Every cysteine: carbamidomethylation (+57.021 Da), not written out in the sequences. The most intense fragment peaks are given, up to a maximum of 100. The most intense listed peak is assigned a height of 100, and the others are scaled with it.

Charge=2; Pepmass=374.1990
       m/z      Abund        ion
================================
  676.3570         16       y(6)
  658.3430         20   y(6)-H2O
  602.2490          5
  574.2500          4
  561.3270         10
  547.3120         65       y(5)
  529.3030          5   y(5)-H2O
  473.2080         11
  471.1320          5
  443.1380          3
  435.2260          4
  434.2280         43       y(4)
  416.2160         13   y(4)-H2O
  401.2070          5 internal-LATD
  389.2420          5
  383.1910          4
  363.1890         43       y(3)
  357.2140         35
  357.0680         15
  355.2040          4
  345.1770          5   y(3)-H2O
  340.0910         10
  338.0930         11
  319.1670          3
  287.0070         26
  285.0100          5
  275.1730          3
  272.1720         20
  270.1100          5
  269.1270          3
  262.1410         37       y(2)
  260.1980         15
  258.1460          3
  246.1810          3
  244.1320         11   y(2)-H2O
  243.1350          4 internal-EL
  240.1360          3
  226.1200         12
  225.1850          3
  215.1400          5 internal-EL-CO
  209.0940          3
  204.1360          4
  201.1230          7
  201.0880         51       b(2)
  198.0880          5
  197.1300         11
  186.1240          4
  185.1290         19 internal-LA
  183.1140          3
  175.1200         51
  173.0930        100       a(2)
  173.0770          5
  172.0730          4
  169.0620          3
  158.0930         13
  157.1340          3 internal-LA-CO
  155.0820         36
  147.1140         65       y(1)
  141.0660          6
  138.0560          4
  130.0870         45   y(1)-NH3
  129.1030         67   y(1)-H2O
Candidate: AELATDK (99%)
Mods: none; Formula: C31H54N8O13; Calculated monoisotopic mass: 746.3810 Da; Explained intensity: 61%; Bonds covered: 6 of 6; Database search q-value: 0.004; Taxon: Arabidopsis thaliana; Order not fixed by the main ion series: none

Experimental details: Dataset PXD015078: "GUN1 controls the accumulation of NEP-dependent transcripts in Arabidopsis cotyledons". The analysed material came from Arabidopsis thaliana. Recorded for this sample: strain: Col-0; genotype: wild type; material: seedlings (cotyledons); treatment: lincomycin; time: 6 days after sowing; extract: soluble protein fraction. Protease for the digest: trypsin. The mass spectrometer used for acquisition was Q Exactive.